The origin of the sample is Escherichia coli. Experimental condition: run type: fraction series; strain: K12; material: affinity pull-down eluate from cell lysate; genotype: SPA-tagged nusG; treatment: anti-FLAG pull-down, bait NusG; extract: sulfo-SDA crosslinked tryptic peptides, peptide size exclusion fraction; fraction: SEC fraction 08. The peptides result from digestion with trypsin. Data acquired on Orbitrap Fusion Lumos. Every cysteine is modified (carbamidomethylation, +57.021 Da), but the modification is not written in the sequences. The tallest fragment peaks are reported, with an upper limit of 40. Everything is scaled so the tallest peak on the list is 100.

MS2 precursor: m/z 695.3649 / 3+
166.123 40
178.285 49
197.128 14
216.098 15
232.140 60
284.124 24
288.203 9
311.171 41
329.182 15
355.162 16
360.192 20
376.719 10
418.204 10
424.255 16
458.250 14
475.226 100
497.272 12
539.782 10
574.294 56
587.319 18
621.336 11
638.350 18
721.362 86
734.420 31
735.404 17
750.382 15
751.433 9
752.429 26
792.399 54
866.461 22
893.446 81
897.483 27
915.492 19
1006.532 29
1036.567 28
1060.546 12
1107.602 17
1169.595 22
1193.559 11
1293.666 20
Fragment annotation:
y(2) +GR	232.140
y(4) +AD	418.204
y(5) +G	475.226
y(6) +V	574.294
y(7) +F	721.362
y(8) +A	792.399
y(9) +T	893.446
y(10) +L	1006.532
y(11) +Y	1169.595
b(2) +QS	216.098
b(3) +I	329.182
b(7)	752.429
b(8) +Y	915.492
b(3)-18	311.171
b(6)-18	621.336
b(7)-18	734.420
b(7)-17	735.404
b(8)-18	897.483
b(9)-18	1060.546
internal-PV	197.128
internal-IPVN	424.255
internal-PVNLY	587.319
internal-PVNLYY	750.382
Best match: QSIPVNLYYLTAFVGADGR, 99%
Modifications: none | Molecular formula: C96H146N24O28 | Monoisotopic mass: 2083.0738 Da | Share of listed intensity explained: 70% | Cleavages seen: 12 of 18 | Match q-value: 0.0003 | Order not shown by the fragments: Q1-S2, P4-L7, A16-D17, G18-R19